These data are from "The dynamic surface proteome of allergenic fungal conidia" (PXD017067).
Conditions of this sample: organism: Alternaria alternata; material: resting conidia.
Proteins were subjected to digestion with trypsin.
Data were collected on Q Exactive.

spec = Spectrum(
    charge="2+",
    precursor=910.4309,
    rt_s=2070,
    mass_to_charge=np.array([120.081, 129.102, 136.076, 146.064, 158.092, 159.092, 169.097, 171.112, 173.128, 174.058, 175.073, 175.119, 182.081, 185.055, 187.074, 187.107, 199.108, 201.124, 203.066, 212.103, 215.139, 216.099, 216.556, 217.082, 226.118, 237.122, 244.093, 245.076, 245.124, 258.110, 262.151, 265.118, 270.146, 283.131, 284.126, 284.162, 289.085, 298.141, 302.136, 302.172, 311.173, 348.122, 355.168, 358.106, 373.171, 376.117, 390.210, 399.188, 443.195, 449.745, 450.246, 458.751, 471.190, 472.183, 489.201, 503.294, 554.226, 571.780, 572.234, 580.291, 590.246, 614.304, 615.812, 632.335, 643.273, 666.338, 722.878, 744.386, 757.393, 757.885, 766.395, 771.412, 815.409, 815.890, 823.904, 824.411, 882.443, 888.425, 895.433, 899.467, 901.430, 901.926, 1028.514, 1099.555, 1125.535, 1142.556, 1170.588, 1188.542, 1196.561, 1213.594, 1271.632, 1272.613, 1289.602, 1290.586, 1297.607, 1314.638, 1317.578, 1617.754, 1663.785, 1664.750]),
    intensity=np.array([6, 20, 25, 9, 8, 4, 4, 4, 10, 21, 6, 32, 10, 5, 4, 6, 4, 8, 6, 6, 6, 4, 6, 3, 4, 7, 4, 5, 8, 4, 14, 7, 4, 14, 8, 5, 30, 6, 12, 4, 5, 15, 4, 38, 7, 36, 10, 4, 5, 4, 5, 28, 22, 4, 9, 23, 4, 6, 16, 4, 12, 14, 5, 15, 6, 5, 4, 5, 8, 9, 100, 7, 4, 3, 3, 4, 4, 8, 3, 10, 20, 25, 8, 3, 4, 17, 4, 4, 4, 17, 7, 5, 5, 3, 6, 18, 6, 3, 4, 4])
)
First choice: [+42.0106]-MDSLTANEQRELQSR (prob. 99%)
Chemical formula: C72H122N24O29S
Observed mass: 1818.847 Da
Identified fragments:
* 175.12 = y1
* 262.15 = y2
* 390.21 = y3
* 503.29 = y4
* 632.34 = y5
* 458.75 = y7^2+
* 580.29 = y9^2+
* 615.81 = y10^2+
* 666.34 = y11^2+
* 722.88 = y12^2+
* 766.40 = y13^2+
* 823.90 = y14^2+
* 174.06 = b1
* 289.09 = b2
* 376.12 = b3
* 489.20 = b4
* 590.25 = b5
* 1188.54 = b10
* 1317.58 = b11
* 158.09 = y1-NH3
* 245.12 = y2-NH3
* 771.41 = y6-NH3
* 899.47 = y7-NH3
* 449.75 = y7-H2O^2+
* 1028.51 = y8-NH3
* 1142.56 = y9-NH3
* 571.78 = y9-NH3^2+
* 1213.59 = y10-NH3
* 1314.64 = y11-NH3
* 757.39 = y13-H2O^2+
* 757.89 = y13-NH3^2+
* 358.11 = b3-H2O
* 471.19 = b4-H2O
* 572.23 = b5-H2O
* 643.27 = b6-H2O
* 146.06 = a1
* 348.12 = a3
* 901.43 = p-H2O^2+
* 901.93 = p-NH3^2+
* 173.13 = internal SL-CO
* 175.07 = internal DS-CO
* 185.06 = internal DS-H2O
* 201.12 = internal SL
* 203.07 = internal DS
* 215.14 = internal LT
* 216.10 = internal QS
* 244.09 = internal NE
* 258.11 = internal EQ
* 284.16 = internal SLT-H2O
* 302.17 = internal SLT
* 824.41 = y14^2+ 13C